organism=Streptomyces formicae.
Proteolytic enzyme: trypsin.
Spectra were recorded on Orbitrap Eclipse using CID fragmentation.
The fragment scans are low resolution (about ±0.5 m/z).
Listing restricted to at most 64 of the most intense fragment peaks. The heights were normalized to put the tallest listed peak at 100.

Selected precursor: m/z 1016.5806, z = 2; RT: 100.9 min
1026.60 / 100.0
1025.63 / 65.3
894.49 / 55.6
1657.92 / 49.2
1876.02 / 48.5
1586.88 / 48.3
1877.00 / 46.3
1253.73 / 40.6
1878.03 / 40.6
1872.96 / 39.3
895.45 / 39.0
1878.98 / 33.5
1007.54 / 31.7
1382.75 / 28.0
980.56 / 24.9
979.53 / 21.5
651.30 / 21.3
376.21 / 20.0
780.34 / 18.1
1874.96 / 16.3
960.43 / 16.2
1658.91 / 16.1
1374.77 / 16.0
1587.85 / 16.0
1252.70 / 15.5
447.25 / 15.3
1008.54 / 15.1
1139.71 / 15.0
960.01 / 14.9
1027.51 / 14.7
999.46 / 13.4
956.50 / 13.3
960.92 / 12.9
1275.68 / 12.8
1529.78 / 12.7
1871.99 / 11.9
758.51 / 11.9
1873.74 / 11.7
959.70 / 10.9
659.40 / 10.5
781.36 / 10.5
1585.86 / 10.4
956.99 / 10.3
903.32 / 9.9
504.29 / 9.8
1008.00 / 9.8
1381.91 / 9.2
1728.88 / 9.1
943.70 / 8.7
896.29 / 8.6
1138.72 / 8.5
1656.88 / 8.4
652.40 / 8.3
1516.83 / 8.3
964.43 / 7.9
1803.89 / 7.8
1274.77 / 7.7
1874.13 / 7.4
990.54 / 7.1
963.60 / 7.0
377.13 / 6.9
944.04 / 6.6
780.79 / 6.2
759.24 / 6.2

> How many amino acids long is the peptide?
A total of 18 residues.

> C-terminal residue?
Arginine, R.

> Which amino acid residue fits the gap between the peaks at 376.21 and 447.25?
With a residue mass of 71.04, alanine (A) matches the gap of 71.04.

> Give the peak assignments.
y7 (659.40); y8 +V (758.51); y11 +PAV (1025.63); y12 +I (1138.72); y13 +N (1252.70); y14 +E (1381.91); y16 +GF (1585.86); y17 +A (1656.88); b1 +[+304.2071]-A (376.21); b2 +A (447.25); b3 +G (504.29); b4 +F (651.30); b5 +E (780.34); b6 +N (894.49); b10 (1274.77); b14 (1586.88); b15 +A (1657.92); b7-NH3 (990.54); a7 (979.53); b1+i (377.13); b4+i (652.40); b6+i (895.45); b14+i (1587.85); b15+i (1658.91)

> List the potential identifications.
{"[+304.2071]-AAGFENIPAVVAAAASLR": "99%"}

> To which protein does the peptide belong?
Cysteine desulfurase (KY5_2142, A0A291Q5T6), residues 209 to 226.

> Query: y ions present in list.
y7, y8, y11, y12, y13, y14, y16 and y17.